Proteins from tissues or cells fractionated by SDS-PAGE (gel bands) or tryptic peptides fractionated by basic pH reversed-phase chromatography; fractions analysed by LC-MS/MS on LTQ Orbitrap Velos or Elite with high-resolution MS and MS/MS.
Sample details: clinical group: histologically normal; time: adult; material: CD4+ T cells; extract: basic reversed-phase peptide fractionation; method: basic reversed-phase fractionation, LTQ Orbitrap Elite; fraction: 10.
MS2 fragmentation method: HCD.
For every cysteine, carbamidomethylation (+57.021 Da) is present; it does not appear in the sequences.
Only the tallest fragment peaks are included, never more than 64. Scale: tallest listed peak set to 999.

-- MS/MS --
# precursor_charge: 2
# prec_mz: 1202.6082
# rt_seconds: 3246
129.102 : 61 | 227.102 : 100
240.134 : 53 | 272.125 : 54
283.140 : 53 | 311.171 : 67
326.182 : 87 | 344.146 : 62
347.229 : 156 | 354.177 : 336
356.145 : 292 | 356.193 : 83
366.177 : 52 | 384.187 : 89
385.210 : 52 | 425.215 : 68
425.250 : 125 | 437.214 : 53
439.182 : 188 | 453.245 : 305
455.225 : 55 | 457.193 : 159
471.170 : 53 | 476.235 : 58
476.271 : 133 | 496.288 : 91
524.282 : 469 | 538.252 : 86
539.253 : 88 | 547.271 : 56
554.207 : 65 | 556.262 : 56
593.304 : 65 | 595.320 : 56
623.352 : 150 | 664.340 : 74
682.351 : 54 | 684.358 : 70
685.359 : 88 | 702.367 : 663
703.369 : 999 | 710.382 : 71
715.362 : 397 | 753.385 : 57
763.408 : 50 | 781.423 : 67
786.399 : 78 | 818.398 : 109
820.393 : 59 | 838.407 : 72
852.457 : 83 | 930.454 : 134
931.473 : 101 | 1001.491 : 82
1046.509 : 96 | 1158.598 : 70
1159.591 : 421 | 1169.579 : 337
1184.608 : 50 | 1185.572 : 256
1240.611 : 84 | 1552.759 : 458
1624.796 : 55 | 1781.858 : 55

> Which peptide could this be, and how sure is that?
PAGGAVAVSAAPGSAAPAAGSAPAAAEEK, 99%

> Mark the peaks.
b_7+ = 524.282, y_18+ = 1552.759, y_7+ = 715.362, y_13+ = 1169.579, b_5+ = 354.177, b_6+ = 453.245, b_8+ = 623.352, y_10+ = 930.454, a_6+ = 425.250, a_7+ = 496.288, int(PGSAA) = 384.187, a_5+ = 326.182, y_14+ = 1240.611, b_11+ = 852.457, y_11+ = 1001.491, y_8+ = 786.399, b_9+ = 710.382, int(AAPA) = 311.171, b_10+ = 781.423, y_1-H2O+ = 129.102, y_4+ = 476.235, y_5+ = 547.271, int(PAAGSA) = 455.225, y_21+ = 1781.858, int(AAE) = 272.125, b_4+ = 283.140, int(AAP) = 240.134, b_10-H2O+ = 763.408

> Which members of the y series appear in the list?
y4, y5, y7, y8, y10, y11, y13, y14, y18 and y21.

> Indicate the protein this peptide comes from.
Large ribosomal subunit protein P2 (RPLP2, P05387), residues 66 to 94.